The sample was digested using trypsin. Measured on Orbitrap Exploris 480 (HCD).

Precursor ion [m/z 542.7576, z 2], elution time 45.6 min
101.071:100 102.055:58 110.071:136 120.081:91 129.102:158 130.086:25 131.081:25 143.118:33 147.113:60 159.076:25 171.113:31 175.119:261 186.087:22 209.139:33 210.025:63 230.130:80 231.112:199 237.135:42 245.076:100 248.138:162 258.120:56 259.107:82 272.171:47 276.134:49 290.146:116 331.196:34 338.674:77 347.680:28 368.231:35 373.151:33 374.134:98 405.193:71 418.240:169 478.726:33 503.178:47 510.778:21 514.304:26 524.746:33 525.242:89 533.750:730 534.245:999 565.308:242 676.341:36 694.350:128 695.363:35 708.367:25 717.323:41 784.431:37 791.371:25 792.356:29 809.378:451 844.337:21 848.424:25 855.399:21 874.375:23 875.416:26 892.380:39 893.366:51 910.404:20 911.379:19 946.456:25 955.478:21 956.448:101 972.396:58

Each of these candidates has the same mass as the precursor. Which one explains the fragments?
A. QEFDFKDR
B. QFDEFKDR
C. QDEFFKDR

Option: B; peptide: QFDEFKDR. b and y ions matched in the spectrum: 7 for A, 11 for B and 7 for C.

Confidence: firm, 99%
What each peak is: y1 at 175.119, y2 at 290.146, y3 at 418.240, y4 at 565.308, y5 at 694.350, y5 2+ at 347.680, y6 at 809.378, y6 2+ at 405.193, y7 at 956.448, y7 2+ at 478.726, b2 at 276.134, y5-H2O at 676.341, y5-H2O 2+ at 338.674, y6-H2O at 791.371, y6-NH3 at 792.356, b2-H2O at 258.120, b2-NH3 at 259.107, b3-H2O at 373.151, b3-NH3 at 374.134, b4-NH3 at 503.178, b7-H2O at 892.380, b7-NH3 at 893.366, a1 at 101.071, a2 at 248.138, prec-H2O 2+ at 533.750, prec-NH3 2+ at 534.245, int. DE at 245.076, imm. E at 102.055, imm. F at 120.081